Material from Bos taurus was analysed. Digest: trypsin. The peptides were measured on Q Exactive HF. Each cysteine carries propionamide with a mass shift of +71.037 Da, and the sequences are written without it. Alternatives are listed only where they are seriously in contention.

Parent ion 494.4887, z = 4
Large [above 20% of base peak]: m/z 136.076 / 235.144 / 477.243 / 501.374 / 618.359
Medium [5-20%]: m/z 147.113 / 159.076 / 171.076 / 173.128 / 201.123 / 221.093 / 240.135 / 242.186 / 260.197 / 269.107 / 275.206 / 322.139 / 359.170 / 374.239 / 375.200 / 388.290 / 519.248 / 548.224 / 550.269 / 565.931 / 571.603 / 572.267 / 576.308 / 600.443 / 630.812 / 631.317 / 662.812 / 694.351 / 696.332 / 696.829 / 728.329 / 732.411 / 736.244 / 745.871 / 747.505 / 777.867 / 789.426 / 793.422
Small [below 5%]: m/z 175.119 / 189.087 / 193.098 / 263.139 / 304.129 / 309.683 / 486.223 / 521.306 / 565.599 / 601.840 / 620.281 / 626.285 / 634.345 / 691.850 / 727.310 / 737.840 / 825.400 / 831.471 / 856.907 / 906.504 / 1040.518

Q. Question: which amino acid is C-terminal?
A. Lysine [K].

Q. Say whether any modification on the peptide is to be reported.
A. Yes, the following: oxidation on M8.

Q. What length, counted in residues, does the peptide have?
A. Its length is 17 residues.

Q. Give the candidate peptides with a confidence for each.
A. {"VYGTVMHM[Oxidation]NHGNPFNLK": "high"}

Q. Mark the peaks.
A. 147.113: y1+ | 260.197: y2+ | 374.239: y3+ | 521.306: y4+ | 618.359: y5+ | 309.683: y5++ | 789.426: y7+ | 1040.518: y9+ | 662.812: y11++ | 728.329: y12++ | 777.867: y13++ | 856.907: y15++ | 571.603: y15+++ | 263.139: b2+ | 242.186: y2-H2O+ | 630.812: y11-CH4SO++ | 696.332: y12-CH4SO++ | 745.871: y13-CH4SO++ | 235.144: a2+ | 159.076: internal-GT | 173.128: internal-TV-CO | 193.098: internal-YG-CO | 201.123: internal-TV | 221.093: internal-YG | 269.107: internal-MH | 304.129: internal-YGT-H2O | 322.139: internal-YGT | 359.170: internal-NPF | 375.200: internal-FNL | 136.076: imm Y | 631.317: y11-CH4SO++ 13C | 696.829: y12-CH4SO++ 13C
Probable second peptide in the scan: SQIHDIVLVGGSTR, 3+, precursor 494.61. Ions: 175.119: y1+ | 477.243: y5+ | 576.308: y6+ | 694.351: b6+ | 793.422: b7+ | 906.504: b8+